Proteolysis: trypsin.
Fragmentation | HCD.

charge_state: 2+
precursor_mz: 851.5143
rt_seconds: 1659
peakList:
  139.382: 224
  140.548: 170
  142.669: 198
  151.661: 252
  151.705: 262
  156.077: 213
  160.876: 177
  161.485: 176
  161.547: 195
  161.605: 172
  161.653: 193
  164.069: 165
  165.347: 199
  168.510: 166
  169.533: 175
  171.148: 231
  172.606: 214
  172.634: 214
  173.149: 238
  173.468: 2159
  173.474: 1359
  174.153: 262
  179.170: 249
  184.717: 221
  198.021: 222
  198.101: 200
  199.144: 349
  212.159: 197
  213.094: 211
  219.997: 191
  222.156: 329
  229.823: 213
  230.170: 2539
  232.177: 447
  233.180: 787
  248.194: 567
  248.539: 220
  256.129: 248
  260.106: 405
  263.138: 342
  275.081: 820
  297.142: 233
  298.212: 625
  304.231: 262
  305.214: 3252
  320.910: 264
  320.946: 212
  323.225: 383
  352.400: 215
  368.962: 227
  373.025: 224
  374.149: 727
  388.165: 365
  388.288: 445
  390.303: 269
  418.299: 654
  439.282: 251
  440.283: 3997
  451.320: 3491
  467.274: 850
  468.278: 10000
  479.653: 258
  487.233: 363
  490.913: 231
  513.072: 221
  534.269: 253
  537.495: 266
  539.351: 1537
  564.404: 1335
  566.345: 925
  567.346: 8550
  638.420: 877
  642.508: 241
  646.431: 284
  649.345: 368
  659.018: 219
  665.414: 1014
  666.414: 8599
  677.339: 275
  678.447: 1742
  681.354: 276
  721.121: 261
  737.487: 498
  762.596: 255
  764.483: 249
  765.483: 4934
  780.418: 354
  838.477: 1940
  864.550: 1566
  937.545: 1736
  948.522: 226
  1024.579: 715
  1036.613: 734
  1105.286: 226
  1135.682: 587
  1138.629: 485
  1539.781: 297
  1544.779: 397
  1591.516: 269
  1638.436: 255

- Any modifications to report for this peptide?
  Yes. What should be reported: an iTRAQ 8-plex tag on the N-terminus, carbamidomethylation on C6 and an iTRAQ 8-plex tag on K9.

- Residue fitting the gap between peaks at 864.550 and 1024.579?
  A residue mass of 160.031, that of cysteine (C) with carbamidomethylation, matches the observed gap of 160.029.

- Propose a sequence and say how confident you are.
  1. (itraq8)-YVVVVC(cam)NLK(itraq8) [high, 99%]

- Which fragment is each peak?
  internal VV-CO at 171.148, internal VV at 199.144, internal VC(cam) at 260.106, internal C(cam)N at 275.081, internal VVV at 298.212, intact tag at 305.214, internal VC(cam)N at 374.149, internal C(cam)NL at 388.165, a1 at 440.283, y1 at 451.320, b1 at 468.278, internal VC(cam)NL at 487.233, a2 at 539.351, y2 at 564.404, b2 at 567.346, a3 at 638.420, b3 at 666.414, y3 at 678.447, a4 at 737.487, b4 at 765.483, y4 at 838.477, b5 at 864.550, y5 at 937.545, b6 at 1024.579, y6 at 1036.613, y7 at 1135.682, b7 at 1138.629